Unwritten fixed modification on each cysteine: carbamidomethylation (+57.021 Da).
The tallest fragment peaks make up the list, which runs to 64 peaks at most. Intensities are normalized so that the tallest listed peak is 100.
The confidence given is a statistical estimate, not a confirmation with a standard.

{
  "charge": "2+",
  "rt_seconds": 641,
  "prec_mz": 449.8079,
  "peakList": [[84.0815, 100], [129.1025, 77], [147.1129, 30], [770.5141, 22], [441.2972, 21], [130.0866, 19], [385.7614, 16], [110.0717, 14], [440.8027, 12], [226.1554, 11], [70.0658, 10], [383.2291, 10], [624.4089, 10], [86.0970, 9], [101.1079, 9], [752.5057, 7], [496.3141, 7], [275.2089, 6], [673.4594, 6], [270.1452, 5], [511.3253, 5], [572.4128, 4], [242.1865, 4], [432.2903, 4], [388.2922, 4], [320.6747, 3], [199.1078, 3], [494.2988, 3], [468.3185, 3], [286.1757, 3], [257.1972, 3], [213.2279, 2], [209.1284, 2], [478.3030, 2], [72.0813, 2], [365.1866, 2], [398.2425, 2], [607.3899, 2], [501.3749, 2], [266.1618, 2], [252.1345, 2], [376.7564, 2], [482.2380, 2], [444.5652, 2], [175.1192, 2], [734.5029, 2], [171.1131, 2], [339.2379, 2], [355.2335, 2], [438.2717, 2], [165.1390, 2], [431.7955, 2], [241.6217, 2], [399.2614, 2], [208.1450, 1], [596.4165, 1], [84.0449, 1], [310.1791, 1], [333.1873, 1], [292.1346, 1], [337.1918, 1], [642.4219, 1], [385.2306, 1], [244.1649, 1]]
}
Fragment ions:
imm P 70.07
imm K-17 84.08
imm L/I 86.10
a1 101.11
y1-18 129.10
y1-17 130.09
y1 147.11
int PT-28 171.11
int PT 199.11
b2-18 208.15
b2-17 209.13
b2 226.16
int LK 242.19
int PTA-18 252.13
y2-18 257.20
int PTA 270.15
y2 275.21
int TAL 286.18
b3-17 310.18
b7^2 376.76
int PTAL 383.23
y7^2 385.76
y3 388.29
b4 398.24
int TALL 399.26
precursor-18^2 440.80
precursor-17^2 441.30
b5-17 494.30
int PTALL 496.31
y4 501.37
b5 511.33
y5 572.41
a6 596.42
b6 624.41
y6 673.46
b7 752.51
y7 770.51
Candidate sequences:
1. KPTALLKK 99%
Modifications: none | Molecular formula: C42H79N11O10 | Calculated monoisotopic mass: 897.6011 Da | Mass error: +0.1 ppm | Protein: Titin (Ttn, A2ASS6) | Taxon: Mus musculus | Measured neutral mass: 897.601 Da | Residues whose order the peaks leave open: none

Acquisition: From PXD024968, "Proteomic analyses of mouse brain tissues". Organism(s): Mus musculus. The protein sample was treated with trypsin for digestion. For these measurements the instrument was Q Exactive HF and fragmentation was done by HCD.